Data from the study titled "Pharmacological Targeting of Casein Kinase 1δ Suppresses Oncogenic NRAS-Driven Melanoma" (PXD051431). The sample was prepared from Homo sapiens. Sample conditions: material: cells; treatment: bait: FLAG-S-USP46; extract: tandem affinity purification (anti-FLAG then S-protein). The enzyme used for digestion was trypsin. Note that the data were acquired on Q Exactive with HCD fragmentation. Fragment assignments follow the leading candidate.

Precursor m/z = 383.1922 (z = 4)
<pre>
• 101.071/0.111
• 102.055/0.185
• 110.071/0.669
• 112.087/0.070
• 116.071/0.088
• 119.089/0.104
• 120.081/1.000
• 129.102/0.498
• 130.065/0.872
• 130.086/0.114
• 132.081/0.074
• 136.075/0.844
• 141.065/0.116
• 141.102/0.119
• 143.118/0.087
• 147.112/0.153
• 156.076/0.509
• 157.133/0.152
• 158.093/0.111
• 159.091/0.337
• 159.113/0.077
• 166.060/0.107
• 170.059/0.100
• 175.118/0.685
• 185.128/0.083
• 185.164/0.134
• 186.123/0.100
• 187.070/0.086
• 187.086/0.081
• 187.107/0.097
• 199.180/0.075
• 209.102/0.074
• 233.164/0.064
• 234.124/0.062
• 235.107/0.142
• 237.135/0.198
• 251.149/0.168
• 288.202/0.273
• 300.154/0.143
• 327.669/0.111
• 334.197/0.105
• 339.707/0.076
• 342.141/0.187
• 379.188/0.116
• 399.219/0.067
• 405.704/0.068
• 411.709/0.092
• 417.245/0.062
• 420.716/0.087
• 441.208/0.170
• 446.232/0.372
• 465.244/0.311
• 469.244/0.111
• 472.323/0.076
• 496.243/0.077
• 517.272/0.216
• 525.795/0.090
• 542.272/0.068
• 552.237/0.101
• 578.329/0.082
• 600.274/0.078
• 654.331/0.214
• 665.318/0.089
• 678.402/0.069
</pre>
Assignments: 120.08 imm. F, 175.12 y(1), 110.07 imm. H, 446.23 y(4), 159.09 imm. W, 517.27 y(5), 654.33 y(6), 157.13 a(2), 300.15 b(3), 158.09 y(1)-NH3, 327.67 y(6)^2, 411.71 y(8)-H2O^2, 420.72 y(8)^2, 185.13 b(2), 112.09 imm. R-NH3, 542.27 y(10)^2
ID: IADFGWSVHAPSSR
Reliability: 99%
Lower-ranked matches: none in contention
Mods: none; Elemental formula: C69H100N20O20; Explained intensity: 37%; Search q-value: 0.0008; Residues the ladder does not order: I1-A2, G5-W6, S7-V8, P11-S13